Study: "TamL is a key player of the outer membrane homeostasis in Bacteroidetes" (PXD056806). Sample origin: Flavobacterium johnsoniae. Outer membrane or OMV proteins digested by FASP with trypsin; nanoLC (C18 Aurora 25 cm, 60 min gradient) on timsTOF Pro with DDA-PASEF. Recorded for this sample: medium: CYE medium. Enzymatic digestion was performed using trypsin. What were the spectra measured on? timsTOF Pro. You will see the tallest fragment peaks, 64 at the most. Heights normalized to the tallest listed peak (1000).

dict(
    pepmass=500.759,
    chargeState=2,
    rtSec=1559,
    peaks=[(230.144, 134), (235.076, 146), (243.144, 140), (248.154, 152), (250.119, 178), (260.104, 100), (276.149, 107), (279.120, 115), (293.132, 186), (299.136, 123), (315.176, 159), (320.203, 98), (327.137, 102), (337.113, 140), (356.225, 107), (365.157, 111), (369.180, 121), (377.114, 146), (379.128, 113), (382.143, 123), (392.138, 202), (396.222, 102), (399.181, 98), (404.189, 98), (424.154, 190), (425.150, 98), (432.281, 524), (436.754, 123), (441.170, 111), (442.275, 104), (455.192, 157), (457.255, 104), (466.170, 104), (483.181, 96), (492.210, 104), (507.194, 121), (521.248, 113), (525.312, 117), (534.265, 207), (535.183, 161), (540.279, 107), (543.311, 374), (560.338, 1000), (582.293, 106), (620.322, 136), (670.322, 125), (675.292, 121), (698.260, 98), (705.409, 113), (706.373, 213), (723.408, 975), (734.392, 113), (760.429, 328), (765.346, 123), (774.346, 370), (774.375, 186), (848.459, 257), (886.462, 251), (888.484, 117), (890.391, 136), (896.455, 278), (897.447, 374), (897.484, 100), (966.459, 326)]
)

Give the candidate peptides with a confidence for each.
NYYQIATK (near certain)

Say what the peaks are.
432.281 y4
560.338 y5 +Q
723.408 y6 +Y
886.462 y7 +Y
441.170 b3 +NYY
543.311 y5-NH3
706.373 y6-NH3
260.104 b2-H2O
424.154 b3-NH3
250.119 a2
455.192 int YYQ

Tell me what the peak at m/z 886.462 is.
The identity of the m/z 886.462 peak is y7: the last 7 residues (YYQIATK), charge 1+.

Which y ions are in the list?
y4, y5, y6 and y7.

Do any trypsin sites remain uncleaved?
The peptide contains none.

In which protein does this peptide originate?
DUF4249 domain-containing protein (BKM63_09475, A0A1J7CJX1), residues 162 to 169; it is shared, with other genes numbering 1.